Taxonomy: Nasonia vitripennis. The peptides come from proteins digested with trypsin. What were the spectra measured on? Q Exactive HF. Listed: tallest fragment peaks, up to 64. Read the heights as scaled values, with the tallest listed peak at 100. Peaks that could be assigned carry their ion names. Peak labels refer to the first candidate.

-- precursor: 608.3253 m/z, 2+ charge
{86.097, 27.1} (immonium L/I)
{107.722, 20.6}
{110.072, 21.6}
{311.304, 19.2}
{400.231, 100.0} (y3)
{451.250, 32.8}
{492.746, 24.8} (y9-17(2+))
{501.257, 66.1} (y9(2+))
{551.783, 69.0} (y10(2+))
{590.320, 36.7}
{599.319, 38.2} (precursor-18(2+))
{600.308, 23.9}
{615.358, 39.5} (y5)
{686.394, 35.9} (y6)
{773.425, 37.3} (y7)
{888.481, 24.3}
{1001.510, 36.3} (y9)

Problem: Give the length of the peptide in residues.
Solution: 11 residues.

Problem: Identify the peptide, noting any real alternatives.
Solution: LTNNSASKPQR (0.99)

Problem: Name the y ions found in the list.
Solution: y3, y5, y6, y7, y9 and y10.

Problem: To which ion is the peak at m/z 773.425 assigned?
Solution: The peak at m/z 773.425 is y7: the last 7 residues (SASKPQR), charge 1+.

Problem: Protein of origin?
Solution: Uncharacterized protein (A0A7M7GH81), residues 454 to 464; number of other genes with the same peptide: 1.